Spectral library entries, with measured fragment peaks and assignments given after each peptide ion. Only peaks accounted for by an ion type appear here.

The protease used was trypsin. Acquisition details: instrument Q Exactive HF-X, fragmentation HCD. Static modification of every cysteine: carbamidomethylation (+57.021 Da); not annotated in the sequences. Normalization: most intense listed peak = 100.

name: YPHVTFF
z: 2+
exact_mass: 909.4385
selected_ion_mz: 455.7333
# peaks
110.07, 6% = Imm-H
120.08, 100% = Imm-F
136.08, 17% = Imm-Y
166.09, 54% = y1
207.13, 2% = int(PH-CO)
209.14, 4% = int(HV-CO)
235.12, 13% = int(PH)
237.14, 9% = int(HV)
290.65, 3% = b5-H2O++
299.66, 2% = b5++
313.16, 7% = y2
320.18, 4% = int(HVT-H2O)
334.19, 4% = int(PHV)
338.19, 5% = int(HVT)
380.18, 4% = b3-H2O
398.19, 6% = b3
435.24, 3% = int(PHVT)
469.26, 2% = a4
497.26, 4% = b4
580.30, 7% = b5-H2O
582.31, 3% = int(PHVTF)
598.31, 7% = b5
717.38, 4% = a6
727.37, 4% = b6-H2O
745.38, 5% = b6
Probability correct: 0.85

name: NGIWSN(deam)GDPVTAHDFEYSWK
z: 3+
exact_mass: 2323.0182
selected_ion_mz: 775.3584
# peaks
120.08, 12% = Imm-F
136.08, 12% = Imm-Y
144.08, 13% = a2
147.12, 12% = y1
159.09, 42% = Imm-W
172.07, 86% = b2
257.16, 12% = a3
268.13, 13% = b3-NH3
285.16, 100% = b3
333.20, 13% = y2
375.12, 10% = int(SN(deam)GD)
420.23, 10% = y3
471.24, 10% = b4
740.36, 51% = y12++
826.39, 14% = y14++
883.90, 24% = y15++
927.42, 32% = y16++
1011.94, 11% = y17-NH3++
1020.45, 29% = y17++
1111.50, 14% = y8
1283.59, 15% = y10
1479.71, 13% = y12
Probability correct: 0.98